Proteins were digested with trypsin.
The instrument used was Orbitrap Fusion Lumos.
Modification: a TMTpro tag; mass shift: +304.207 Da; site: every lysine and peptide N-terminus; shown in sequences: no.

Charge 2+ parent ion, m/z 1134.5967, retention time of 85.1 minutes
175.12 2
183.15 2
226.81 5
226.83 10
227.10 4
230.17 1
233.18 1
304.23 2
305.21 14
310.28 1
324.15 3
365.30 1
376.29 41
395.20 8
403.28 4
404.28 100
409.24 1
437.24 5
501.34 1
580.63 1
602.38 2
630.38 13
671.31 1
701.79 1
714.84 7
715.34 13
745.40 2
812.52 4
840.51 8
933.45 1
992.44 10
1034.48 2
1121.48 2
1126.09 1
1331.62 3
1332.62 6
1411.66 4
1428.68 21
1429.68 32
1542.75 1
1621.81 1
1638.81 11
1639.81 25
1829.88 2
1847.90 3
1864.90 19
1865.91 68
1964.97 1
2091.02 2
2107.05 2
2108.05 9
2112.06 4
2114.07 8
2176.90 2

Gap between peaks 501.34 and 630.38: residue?
Between the peaks lies a gap of 129.04, matching glutamate (E), for which the residue mass is 129.04.

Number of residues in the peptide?
Its length is 17 residues.

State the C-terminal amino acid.
Arginine (R)

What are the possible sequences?
#1 VPEPLPPLEGYTFEGYR [99%]

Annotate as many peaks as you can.
y1 = 175.12, y3 = 395.20, y5 = 671.31, y8 = 992.44, y9 = 1121.48, y11 = 1331.62, y12 = 1428.68, y12^2+ = 714.84, y14 = 1638.81, y16 = 1864.90, b1 = 404.28, b2 = 501.34, b3 = 630.38, b5 = 840.51, y12-NH3 = 1411.66, a1 = 376.29, a3 = 602.38, a5 = 812.52, precursor-NH3^2+ = 1126.09, internal-PE = 227.10, internal-PEP = 324.15, internal-PEPL = 437.24, cleaved tag = 305.21, y12 isotope = 1429.68

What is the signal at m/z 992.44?
Ion y8 is the peak at m/z 992.44: the last 8 residues (GYTFEGYR), charge 1+.

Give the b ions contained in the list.
b1, b2, b3 and b5.

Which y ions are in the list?
y1, y3, y5, y8, y9, y11, y12, y14 and y16.

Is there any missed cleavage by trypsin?
No, none.